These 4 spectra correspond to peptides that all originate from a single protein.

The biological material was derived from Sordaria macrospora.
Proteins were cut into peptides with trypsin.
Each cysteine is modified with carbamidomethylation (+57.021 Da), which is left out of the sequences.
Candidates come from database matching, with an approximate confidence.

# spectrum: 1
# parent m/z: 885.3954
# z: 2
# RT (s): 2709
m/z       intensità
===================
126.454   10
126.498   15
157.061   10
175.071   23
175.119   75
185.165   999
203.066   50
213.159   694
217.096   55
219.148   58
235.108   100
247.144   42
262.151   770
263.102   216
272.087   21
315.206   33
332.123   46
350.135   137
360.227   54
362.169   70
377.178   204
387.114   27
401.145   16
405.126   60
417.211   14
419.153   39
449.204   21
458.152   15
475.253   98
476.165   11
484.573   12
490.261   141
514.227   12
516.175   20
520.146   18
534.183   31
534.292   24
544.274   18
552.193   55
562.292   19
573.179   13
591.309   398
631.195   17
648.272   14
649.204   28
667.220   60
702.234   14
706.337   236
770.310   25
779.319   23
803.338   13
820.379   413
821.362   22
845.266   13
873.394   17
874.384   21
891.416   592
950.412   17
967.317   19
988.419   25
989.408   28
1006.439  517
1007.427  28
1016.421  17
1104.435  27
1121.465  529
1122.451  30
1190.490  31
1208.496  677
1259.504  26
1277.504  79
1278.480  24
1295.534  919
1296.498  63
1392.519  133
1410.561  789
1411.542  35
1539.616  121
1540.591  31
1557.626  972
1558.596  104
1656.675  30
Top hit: IVFDSSDDANDTLDSR, probability 99%
Annotation: 157.06 internal SS-H2O, 175.07 internal SS, 175.12 y1, 185.17 a2, 203.07 internal DS, 213.16 b2, 219.15 internal VF-CO, 235.11 internal FD-CO, 247.14 internal VF, 262.15 y2, 263.10 internal FD, 332.12 internal FDS-H2O, 350.14 internal FDS, 360.23 b3, 362.17 internal VFD, 377.18 y3, 405.13 internal DSSD, 449.20 internal VFDS, 475.25 b4, 490.26 y4, 534.29 a5, 544.27 b5-H2O, 562.29 b5, 591.31 y5, 648.27 y12^2+, 706.34 y6, 770.31 y14-H2O^2+, 779.32 y14^2+, 820.38 y7, 874.38 y8-NH3, 891.42 y8, 950.41 b9, 989.41 y9-NH3, 1006.44 y9, 1104.44 y10-NH3, 1121.47 y10, 1190.49 y11-H2O, 1208.50 y11, 1295.53 y12, 1410.56 y13, 1539.62 y14-H2O, 1540.59 y14-NH3, 1557.63 y14

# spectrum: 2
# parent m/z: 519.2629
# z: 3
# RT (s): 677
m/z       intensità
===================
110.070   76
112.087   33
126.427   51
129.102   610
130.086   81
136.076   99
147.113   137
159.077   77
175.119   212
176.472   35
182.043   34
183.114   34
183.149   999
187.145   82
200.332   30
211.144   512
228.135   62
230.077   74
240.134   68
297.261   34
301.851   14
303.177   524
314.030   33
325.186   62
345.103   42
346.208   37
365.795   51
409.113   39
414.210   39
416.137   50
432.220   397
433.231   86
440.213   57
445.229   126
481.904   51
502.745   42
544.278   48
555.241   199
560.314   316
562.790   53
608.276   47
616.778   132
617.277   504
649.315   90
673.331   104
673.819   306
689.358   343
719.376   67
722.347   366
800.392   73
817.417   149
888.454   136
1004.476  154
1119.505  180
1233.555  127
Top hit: IPLNDDAQEKEQR, probability 99%
Annotation: 112.09 immonium R-NH3, 175.12 y1, 183.15 a2, 211.14 b2, 228.14 internal LN, 230.08 internal ND, 303.18 y2, 325.19 internal PLN, 345.10 internal NDD, 414.21 y3-H2O, 432.22 y3, 440.21 internal PLND, 555.24 internal PLNDD, 560.31 y4, 616.78 y10^2+, 689.36 y5, 800.39 y6-NH3, 817.42 y6, 888.45 y7

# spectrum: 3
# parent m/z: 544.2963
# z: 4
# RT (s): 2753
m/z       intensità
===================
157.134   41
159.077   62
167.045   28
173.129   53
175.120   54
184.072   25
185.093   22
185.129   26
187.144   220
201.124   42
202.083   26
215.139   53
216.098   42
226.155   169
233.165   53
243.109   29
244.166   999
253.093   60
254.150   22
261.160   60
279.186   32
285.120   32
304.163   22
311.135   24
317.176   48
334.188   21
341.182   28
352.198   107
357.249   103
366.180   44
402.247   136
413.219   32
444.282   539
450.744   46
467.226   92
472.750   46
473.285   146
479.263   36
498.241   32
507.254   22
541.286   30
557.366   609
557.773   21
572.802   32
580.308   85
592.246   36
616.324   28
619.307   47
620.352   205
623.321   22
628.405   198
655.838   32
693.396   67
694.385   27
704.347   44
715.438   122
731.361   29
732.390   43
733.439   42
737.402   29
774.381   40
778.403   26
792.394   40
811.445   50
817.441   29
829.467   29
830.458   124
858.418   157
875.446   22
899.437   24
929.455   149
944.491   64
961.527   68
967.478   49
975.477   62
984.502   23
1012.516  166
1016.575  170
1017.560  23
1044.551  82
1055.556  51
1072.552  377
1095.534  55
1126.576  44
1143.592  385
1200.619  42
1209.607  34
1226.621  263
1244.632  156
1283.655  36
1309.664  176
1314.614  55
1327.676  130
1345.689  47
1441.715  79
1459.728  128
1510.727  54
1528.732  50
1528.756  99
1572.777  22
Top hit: TLHDILHNQATTNSAISLPK, probability 99%
Annotation: 157.13 internal AI-CO, 159.08 internal SA, 173.13 internal IS-CO, 184.07 internal NS-H2O, 185.13 internal AI, 187.14 a2, 201.12 internal IS, 202.08 internal NS, 215.14 b2, 216.10 internal TN, 226.16 y2-H2O, 243.11 internal NQ, 244.17 y2, 253.09 internal HD, 279.19 y5^2+, 334.19 b3-H2O, 352.20 b3, 357.25 y3, 366.18 internal LHD, 444.28 y4, 467.23 b4, 472.75 b8^2+, 479.26 internal LHDI, 557.37 y5, 580.31 b5, 628.41 y6, 693.40 b6, 715.44 y7, 732.39 y14-H2O^2+, 830.46 b7, 944.49 b8, 1044.55 a9, 1072.55 b9, 1143.59 b10, 1226.62 b11-H2O, 1244.63 b11, 1327.68 b12-H2O, 1345.69 b12, 1441.72 b13-H2O, 1459.73 b13, 1528.76 b14-H2O

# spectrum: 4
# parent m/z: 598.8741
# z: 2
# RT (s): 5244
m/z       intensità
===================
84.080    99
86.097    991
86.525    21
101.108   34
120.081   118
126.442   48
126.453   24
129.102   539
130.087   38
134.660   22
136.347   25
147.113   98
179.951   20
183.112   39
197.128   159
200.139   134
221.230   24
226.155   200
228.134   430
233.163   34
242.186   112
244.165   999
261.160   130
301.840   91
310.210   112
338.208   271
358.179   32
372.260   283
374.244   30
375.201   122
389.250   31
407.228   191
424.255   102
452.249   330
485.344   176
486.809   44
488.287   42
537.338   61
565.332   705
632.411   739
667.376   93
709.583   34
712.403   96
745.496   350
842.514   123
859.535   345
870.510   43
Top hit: (pyro)-QLLNLFLKPK, probability 99%
Annotation: 84.08 immonium K-NH3, 86.10 immonium L/I, 101.11 immonium K, 120.08 immonium F, 129.10 y1-H2O, 130.09 y1-NH3, 147.11 y1, 197.13 a2, 200.14 internal LN-CO, 226.16 y2-H2O, 228.13 internal LN, 233.16 internal LF-CO, 242.19 internal LK, 244.17 y2, 261.16 internal LF, 310.21 a3, 338.21 b3, 372.26 y3, 374.24 internal LFL, 375.20 internal NLF, 424.26 a4, 452.25 b4, 485.34 y4, 488.29 internal LNLF, 537.34 a5, 565.33 b5, 632.41 y5, 712.40 b6, 745.50 y6, 842.51 y7-NH3, 859.54 y7

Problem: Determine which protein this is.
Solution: Condensin complex subunit 2 (SMACR_00613, A0A8S8ZHB1).

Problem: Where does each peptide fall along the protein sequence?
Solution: IPLNDDAQEKEQR (30-42), IVFDSSDDANDTLDSR (297-312), TLHDILHNQATTNSAISLPK (583-602), QLLNLFLKPK (623-632).

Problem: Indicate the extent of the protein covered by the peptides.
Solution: 6% (59 of 916 residues).